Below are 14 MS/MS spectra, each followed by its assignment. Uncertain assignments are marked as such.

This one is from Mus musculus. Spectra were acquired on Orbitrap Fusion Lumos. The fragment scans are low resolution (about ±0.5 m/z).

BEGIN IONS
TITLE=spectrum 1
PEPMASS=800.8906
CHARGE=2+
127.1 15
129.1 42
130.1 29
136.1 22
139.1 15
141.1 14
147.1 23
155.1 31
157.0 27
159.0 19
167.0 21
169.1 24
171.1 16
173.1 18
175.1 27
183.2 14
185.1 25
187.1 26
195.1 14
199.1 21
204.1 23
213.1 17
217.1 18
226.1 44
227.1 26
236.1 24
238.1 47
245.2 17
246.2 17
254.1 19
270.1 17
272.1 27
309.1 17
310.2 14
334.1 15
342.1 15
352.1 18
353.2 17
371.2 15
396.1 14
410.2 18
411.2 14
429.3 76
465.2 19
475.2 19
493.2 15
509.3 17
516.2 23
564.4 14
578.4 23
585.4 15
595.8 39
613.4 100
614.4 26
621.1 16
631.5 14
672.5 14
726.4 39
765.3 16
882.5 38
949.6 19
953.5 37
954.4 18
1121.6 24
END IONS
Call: GAPSS[Phospho]PAAGVLPSPQGK
Probability correct: 90%
Close rivals: GAPS[Phospho]SPAAGVLPSPQGK [5%]
Monoisotopic mass: 1599.7658 Da | Residues the ladder does not order: G1-A2, S4-S5, P6-A7, G9-V10, P14-Q15
Fragment matches (top candidate): {"y1+": 147.1, "y2+": 204.1, "y4+": 429.3, "y5+": 516.2, "y6+": 613.4, "y7+": 726.4, "y9+": 882.5, "y10+": 953.5, "y12+": 1121.6, "b2+": 129.1, "b3+": 226.1, "y2-NH3+": 187.1, "y13-H3PO4++": 595.8, "y6+ isotope": 614.4, "y10+ isotope": 954.4}

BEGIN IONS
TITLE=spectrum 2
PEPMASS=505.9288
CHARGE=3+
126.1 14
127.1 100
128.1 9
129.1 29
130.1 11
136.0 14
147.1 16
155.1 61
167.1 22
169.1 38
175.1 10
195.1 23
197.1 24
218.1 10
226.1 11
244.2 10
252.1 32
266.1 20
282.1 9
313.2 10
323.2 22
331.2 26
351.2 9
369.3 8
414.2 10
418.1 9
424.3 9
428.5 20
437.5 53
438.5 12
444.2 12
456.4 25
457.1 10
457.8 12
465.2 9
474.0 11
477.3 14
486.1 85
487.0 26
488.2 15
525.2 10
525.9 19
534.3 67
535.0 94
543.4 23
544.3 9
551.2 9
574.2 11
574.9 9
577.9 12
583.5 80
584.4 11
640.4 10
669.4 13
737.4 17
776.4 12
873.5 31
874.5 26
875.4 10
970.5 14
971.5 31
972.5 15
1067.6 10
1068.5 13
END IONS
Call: GPPVPPPPKHT[Phospho]PSK
Probability correct: 98%
Close rivals: none in contention
Monoisotopic mass: 1514.7647 Da | Residues the ladder does not order: G1-P2, P7-T11, P12-S13
Fragment matches: {"y1+": 147.1, "y3+": 331.2, "y8+": 971.5, "y9+": 1068.5, "y9++": 535.0, "y10++": 583.5, "b2+": 155.1, "b3+": 252.1, "b4+": 351.2, "y4-H3PO4+": 414.2, "y5-H3PO4+": 551.2, "y7-H3PO4+": 776.4, "y8-H3PO4+": 873.5, "y10-H3PO4+": 1067.6, "a2+": 127.1, "a4+": 323.2, "y8-H3PO4++ or y7++": 437.5, "y8++ or y9-H3PO4++": 486.1, "y8+ isotope": 972.5}

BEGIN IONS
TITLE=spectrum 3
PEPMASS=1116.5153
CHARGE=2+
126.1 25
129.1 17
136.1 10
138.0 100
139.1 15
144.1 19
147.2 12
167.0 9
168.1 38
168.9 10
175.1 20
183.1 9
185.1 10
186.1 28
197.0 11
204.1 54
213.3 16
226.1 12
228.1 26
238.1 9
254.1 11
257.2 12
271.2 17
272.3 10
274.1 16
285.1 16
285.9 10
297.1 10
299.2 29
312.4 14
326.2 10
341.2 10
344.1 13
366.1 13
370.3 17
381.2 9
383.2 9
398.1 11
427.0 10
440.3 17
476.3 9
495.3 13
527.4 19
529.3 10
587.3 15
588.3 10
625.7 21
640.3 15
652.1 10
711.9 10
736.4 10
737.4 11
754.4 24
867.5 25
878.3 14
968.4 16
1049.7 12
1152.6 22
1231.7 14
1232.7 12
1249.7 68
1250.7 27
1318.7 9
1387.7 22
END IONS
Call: LGGAVEDSSS[Phospho]PPSTLNLSGAHR
Probability correct: 90%
Close rivals: none in contention
Monoisotopic mass: 2231.0220 Da | Residues the ladder does not order: L1-G3, E6-S10, P12-T14, L17-S18, A20-H21
Fragment matches: {"y1+": 175.1, "y3+": 383.2, "y4+": 440.3, "y6+": 640.3, "y7+": 754.4, "y8+": 867.5, "y11+": 1152.6, "y12+": 1249.7, "b3+": 228.1, "b4+": 299.2, "b5+": 398.1, "y7-H2O+": 736.4, "y7-NH3+": 737.4, "y12-H2O+": 1231.7, "y13-H3PO4+": 1318.7, "a4+": 271.2, "a5+": 370.3, "y5+ or b6+": 527.4, "y12+ isotope": 1250.7}

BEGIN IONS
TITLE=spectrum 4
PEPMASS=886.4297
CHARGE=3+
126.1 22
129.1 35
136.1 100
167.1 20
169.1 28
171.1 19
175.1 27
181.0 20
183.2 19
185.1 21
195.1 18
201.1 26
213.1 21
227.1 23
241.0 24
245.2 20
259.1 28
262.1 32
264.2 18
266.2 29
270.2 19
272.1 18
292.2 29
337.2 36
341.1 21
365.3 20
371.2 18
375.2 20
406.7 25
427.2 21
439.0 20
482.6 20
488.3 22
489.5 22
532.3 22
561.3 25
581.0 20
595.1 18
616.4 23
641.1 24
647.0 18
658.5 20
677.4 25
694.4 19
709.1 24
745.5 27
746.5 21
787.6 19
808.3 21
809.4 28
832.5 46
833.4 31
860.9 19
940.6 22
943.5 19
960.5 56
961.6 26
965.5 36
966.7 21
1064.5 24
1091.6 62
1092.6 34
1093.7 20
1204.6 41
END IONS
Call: unassigned

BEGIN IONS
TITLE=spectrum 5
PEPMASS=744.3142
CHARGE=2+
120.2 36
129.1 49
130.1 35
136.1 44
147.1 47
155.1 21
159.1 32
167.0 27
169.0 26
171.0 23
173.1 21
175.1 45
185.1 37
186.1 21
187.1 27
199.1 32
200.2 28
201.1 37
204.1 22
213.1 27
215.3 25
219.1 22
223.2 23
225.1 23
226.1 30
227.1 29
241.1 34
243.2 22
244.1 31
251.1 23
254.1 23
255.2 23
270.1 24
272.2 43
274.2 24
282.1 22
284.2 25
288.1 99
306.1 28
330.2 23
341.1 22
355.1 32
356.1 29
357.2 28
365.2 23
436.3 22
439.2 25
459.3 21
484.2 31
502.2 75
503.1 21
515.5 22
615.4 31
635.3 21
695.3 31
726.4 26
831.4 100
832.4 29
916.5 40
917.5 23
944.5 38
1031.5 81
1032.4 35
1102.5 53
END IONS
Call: GT[Phospho]FASLSELHCDK
Probability correct: 90%
Close rivals: GTFAS[Phospho]LSELHCDK [5%]
Monoisotopic mass: 1486.6163 Da | Residues the ladder does not order: G1-F3, S7-E8, C11-D12
Fragment matches (top candidate): {"y1+": 147.1, "y3+": 365.2, "y4+": 502.2, "y5+": 615.4, "y7+": 831.4, "y8+": 944.5, "y9+": 1031.5, "y10+": 1102.5, "y1-H2O+": 129.1, "b3-H3PO4+": 288.1, "b4-H2O+": 439.2, "b7-H2O+ or y6-H2O+": 726.4, "precursor-H3PO4++": 695.3, "imm F": 120.2, "y4+ isotope": 503.1, "y7+ isotope": 832.4, "y9+ isotope": 1032.4}

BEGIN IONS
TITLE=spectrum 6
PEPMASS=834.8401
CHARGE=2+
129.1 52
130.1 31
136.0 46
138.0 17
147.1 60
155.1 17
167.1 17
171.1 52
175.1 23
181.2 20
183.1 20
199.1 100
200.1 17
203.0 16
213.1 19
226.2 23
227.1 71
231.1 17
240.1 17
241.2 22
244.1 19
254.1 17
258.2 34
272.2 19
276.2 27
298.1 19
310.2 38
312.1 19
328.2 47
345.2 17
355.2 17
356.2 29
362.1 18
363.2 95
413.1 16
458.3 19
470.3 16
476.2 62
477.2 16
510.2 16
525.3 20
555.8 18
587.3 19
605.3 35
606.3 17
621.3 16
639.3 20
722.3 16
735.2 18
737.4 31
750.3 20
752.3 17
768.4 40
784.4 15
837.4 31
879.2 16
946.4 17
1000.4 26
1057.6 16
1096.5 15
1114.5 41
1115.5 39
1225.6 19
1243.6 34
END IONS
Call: TPEEGGYS[Phospho]YEISEK
Probability correct: 99%
Close rivals: none in contention
Monoisotopic mass: 1667.6604 Da | Residues the ladder does not order: E4-S8
Fragment matches: {"y1+": 147.1, "y2+": 276.2, "y3+": 363.2, "y4+": 476.2, "y5+": 605.3, "y6+": 768.4, "y13++": 784.4, "b2+": 199.1, "b3+": 328.2, "y1-H2O+": 129.1, "y2-H2O+": 258.2, "y3-H2O+": 345.2, "y4-H2O+": 458.3, "y5-H2O+": 587.3, "y6-H2O+": 750.3, "y7-H3PO4+": 837.4, "y8-H3PO4+": 1000.4, "y9-H3PO4+": 1057.6, "y10-H3PO4+": 1114.5, "y11-H3PO4+": 1243.6, "b2-H2O+": 181.2, "b3-H2O+": 310.2, "a2+": 171.1, "imm Y": 136.0, "y4+ isotope": 477.2, "y5+ isotope": 606.3}

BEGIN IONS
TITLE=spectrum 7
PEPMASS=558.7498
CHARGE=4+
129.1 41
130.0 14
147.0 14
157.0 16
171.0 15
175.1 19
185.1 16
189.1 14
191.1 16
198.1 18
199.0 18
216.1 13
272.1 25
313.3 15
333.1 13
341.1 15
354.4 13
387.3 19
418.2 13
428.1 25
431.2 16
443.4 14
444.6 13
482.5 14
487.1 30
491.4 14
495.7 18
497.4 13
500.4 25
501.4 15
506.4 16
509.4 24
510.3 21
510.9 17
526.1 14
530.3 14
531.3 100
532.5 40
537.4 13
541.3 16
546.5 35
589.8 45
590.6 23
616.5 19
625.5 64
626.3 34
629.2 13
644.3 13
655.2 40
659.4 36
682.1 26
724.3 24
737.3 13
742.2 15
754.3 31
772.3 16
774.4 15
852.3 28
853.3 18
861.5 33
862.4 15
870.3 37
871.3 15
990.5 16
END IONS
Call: RDS[Phospho]SESQLASTESDKPTTGR
Probability correct: 80%
Close rivals: RDSS[Phospho]ESQLASTESDKPTTGR [15%]
Fragment matches (top candidate): {"y1+": 175.1, "y3+": 333.1, "y5+": 531.3, "y6+": 659.4, "y7+": 774.4, "y8+": 861.5, "y8++": 431.2, "y9+": 990.5, "y10++": 546.5, "y11++": 589.8, "y12++": 625.5, "y13++": 682.1, "b2+": 272.1, "b4+": 526.1, "b5+": 655.2, "b6+": 742.2, "b7+": 870.3, "b3-H3PO4+": 341.1, "b4-H3PO4+": 428.1, "b6-H3PO4+": 644.3, "b6-H2O+": 724.3, "b7-H3PO4+": 772.3, "b7-H2O+": 852.3, "b8-H3PO4++": 443.4, "a1+": 129.1, "y5+ isotope": 532.5, "y8+ isotope": 862.4, "b7+ isotope": 871.3}

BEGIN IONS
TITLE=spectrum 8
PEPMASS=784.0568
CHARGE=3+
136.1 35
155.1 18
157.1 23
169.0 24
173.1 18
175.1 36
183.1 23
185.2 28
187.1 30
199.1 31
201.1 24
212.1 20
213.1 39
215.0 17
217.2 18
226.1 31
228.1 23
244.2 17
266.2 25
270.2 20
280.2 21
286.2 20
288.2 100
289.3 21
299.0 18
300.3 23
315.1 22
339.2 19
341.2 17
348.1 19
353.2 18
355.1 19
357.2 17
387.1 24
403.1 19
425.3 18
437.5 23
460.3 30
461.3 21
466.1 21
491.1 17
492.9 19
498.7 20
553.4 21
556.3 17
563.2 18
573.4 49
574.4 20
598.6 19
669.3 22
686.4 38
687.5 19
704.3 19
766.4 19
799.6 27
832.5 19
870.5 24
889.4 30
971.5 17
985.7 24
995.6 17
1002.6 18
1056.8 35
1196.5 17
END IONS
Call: VLNT[Phospho]GSDVEEAVADALLLGDIR
Probability correct: 50%
Close rivals: VLNTGS[Phospho]DVEEAVADALLLGDIR [45%]
Fragment matches (top candidate): {"y1+": 175.1, "y2+": 288.2, "y3+": 403.1, "y4+": 460.3, "y5+": 573.4, "y6+": 686.4, "y7+": 799.6, "y8+": 870.5, "y9+": 985.7, "y10+": 1056.8, "b2+": 213.1, "b9+": 995.6, "b17++": 889.4, "a2+": 185.2, "y5+ isotope": 574.4, "y6+ isotope": 687.5}

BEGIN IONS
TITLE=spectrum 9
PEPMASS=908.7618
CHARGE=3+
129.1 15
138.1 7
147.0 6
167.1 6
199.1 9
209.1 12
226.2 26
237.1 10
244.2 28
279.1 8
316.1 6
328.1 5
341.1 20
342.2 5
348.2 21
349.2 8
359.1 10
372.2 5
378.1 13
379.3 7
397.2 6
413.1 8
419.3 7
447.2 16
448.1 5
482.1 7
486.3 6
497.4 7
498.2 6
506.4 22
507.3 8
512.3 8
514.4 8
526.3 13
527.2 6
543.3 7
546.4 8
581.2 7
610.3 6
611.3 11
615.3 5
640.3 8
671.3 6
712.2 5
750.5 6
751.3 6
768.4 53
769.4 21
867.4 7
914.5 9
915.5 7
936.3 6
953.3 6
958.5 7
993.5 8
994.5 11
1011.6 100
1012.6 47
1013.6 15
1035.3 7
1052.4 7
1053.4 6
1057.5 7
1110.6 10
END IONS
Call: unknown

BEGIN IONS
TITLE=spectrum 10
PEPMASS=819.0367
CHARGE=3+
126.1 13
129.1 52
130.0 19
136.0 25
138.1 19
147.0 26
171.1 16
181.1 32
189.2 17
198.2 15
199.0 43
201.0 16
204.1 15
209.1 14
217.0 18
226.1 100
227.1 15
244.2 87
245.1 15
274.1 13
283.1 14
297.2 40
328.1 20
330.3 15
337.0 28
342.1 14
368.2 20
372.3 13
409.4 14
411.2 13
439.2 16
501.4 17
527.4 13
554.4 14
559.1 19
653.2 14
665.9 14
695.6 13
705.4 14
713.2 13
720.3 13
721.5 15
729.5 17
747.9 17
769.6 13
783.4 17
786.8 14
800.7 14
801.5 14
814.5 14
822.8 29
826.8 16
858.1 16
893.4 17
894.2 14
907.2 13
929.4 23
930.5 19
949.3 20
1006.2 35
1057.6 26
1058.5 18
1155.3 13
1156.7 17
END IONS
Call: not identified

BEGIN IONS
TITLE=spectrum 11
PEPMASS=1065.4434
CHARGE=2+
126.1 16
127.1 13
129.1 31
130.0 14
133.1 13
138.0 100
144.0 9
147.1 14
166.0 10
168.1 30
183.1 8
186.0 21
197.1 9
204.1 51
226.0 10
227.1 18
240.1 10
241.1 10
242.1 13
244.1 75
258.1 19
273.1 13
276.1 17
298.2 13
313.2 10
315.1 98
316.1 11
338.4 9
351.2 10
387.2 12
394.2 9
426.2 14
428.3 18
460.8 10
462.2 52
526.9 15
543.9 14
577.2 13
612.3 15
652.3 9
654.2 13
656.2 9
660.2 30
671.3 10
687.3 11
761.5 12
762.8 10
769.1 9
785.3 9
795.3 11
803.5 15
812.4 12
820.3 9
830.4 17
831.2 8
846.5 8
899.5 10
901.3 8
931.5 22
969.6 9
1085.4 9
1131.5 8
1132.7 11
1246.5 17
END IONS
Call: DQALKDDDAETGLT[Phospho]DGEEK
Probability correct: 60%
Close rivals: DQALKDDDAET[Phospho]GLTDGEEK [35%]
Fragment matches (top candidate): {"y1+": 147.1, "y2+": 276.1, "y4+": 462.2, "y5+": 577.2, "b2+": 244.1, "b3+": 315.1, "b4+": 428.3, "b6+": 671.3, "b8+": 901.3, "y1-H2O+": 129.1, "y2-H2O+": 258.1, "y3-H2O+": 387.2, "y6-H3PO4+": 660.2, "y8-H3PO4+": 830.4, "y9-H3PO4+": 931.5, "y11-H3PO4+": 1131.5, "y12-H3PO4+": 1246.5, "b2-H2O+": 226.0, "b2-NH3+": 227.1, "b3-NH3+": 298.2, "y8-H3PO4+ isotope": 831.2}

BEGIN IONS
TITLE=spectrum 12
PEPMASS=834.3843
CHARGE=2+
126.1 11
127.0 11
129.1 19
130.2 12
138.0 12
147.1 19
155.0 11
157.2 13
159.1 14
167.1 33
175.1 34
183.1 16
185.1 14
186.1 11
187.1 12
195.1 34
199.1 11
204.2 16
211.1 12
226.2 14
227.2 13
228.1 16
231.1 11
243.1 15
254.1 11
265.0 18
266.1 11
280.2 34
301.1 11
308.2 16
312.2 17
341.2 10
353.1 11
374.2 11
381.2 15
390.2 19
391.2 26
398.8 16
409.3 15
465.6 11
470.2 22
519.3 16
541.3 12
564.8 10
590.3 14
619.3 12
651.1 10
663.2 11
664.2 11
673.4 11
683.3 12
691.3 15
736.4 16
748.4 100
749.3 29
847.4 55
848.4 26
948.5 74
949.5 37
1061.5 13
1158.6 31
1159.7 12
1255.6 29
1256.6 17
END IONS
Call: ASS[Phospho]PSPLTVGTAESQR
Probability correct: 50%
Close rivals: ASSPS[Phospho]PLTVGTAESQR [50%]
Fragment matches (top candidate): {"y1+": 175.1, "y3+": 390.2, "y4+": 519.3, "y5+": 590.3, "y6+": 691.3, "y7+": 748.4, "y8+": 847.4, "y9+": 948.5, "y10+": 1061.5, "y11+": 1158.6, "b2+": 159.1, "y1-H2O+": 157.2, "b3-H3PO4+": 228.1, "y7+ isotope": 749.3, "y8+ isotope": 848.4, "y9+ isotope": 949.5, "y11+ isotope": 1159.7}

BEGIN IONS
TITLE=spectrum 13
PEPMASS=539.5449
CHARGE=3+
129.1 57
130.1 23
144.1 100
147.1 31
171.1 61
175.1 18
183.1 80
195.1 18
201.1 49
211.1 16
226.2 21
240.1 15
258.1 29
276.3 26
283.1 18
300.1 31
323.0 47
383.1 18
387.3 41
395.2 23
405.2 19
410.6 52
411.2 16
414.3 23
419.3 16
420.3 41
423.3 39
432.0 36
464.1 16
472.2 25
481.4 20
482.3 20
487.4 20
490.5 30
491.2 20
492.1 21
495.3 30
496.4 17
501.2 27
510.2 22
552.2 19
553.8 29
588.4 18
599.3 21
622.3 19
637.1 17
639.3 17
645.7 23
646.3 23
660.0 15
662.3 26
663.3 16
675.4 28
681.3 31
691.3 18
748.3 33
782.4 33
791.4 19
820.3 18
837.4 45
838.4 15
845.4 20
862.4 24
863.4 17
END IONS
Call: EVS[Phospho]DDEAEEKEEK
Probability correct: 99%
Close rivals: none in contention
Monoisotopic mass: 1615.6138 Da | Residues the ladder does not order: E1-D4, D5-E6, E9-K10
Fragment matches: {"y1+": 147.1, "y2+": 276.3, "y3+": 405.2, "y5+": 662.3, "y6+": 791.4, "y7+": 862.4, "y7++": 432.0, "y9++": 553.8, "y1-H2O+": 129.1, "b2-H2O+": 211.1, "b11-H3PO4++": 622.3, "a2+": 201.1, "y7+ isotope": 863.4}

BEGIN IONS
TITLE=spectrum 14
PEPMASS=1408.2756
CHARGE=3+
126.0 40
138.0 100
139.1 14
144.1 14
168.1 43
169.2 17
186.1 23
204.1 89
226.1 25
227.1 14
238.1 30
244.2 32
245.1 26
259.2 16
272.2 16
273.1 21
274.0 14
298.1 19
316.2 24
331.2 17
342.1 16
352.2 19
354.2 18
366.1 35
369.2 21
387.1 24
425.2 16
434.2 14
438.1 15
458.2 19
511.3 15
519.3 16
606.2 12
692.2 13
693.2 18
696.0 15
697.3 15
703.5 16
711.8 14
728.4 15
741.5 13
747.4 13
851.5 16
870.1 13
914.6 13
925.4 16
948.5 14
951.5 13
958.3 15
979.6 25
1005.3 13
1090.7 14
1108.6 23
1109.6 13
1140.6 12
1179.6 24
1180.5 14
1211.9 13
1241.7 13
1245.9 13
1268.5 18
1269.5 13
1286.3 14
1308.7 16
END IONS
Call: none found